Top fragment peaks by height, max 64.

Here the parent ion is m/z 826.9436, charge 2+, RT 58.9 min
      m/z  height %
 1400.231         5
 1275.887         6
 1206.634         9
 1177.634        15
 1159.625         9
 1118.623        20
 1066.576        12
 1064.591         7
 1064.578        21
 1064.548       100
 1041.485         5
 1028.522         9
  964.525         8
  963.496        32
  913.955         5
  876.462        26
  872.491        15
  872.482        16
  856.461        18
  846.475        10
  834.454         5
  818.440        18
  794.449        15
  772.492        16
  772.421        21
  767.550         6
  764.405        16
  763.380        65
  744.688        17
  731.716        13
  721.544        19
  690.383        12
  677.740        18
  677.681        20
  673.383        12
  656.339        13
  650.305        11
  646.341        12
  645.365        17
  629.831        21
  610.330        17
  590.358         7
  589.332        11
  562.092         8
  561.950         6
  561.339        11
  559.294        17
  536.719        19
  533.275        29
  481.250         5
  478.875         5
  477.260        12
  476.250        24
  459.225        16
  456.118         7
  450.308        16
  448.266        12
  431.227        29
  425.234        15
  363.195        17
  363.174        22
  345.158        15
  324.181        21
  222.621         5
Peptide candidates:
  FTNLLTSILDSAETK 0.99
Elemental formula: C73H121N17O26 | Calculated monoisotopic mass: 1651.8669 Da | Precursor mass error: +3.5 ppm | Matched intensity: 38% | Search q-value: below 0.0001 | Protein: Kynureninase (KYNU, Q16719) | Species: Homo sapiens | Neutral mass: 1651.873 Da | Residues the ladder does not order: F1-L4, S11-K15
Fragment assignments:
345.158	b3-H2O
459.225	b4-NH3
476.250	b4
561.339	a5
589.332	b5
650.305	y6
690.383	b6
763.380	y7
818.440	precursor-NH3++
872.491	b8-H2O
876.462	y8
963.496	y9
1064.548	y10
1118.623	b10
1159.625	y11-H2O
1177.634	y11

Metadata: Material from Homo sapiens was analysed. The sample: strain: HEK293T; material: cell lysate; extract: TiO2 phosphopeptide enrichment. Peptides were produced with trypsin as the protease.